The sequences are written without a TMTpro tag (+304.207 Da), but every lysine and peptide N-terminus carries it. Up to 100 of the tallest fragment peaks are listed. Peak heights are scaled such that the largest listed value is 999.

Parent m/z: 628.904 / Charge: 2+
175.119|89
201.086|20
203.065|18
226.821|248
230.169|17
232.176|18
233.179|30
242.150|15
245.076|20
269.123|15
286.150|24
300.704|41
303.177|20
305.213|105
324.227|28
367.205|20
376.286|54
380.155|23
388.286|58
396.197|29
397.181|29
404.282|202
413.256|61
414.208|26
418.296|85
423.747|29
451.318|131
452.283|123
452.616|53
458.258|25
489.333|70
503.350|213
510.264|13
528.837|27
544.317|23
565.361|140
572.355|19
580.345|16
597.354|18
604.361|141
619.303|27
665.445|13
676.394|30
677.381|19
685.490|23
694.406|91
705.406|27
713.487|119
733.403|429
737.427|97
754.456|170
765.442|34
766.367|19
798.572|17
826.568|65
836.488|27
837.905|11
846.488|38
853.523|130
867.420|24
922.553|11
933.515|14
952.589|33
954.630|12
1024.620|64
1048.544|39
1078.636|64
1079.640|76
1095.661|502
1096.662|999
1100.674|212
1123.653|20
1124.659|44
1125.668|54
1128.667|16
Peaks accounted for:
ion	m/z
y(1)	175.119
y(2)	303.177
y(4)	544.317
y(6)	754.456
y(7)	853.523
b(1)	404.282
b(2)	503.350
b(4)	713.487
b(5)	826.568
b(6)	954.630
y(2)-NH3	286.150
y(3)-NH3	414.208
y(6)-NH3	737.427
a(1)	376.286
a(4)	685.490
a(5)	798.572
internal-PLL	324.227
internal-PLLQ	452.283
internal-PLLQQ	580.345
tag ion	305.213
Plausible peptides:
  VVPLLQQR - firm, 99%
Modified residues: only the fixed ones; Formula: C51[13C]7H102N14[15N]2O14; Matched intensity: 26%; Bonds covered: 6 of 7; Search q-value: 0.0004; Precursor neutral mass: 1255.793 Da

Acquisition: Digestion was done with trypsin. The spectra were recorded on Orbitrap Fusion Lumos.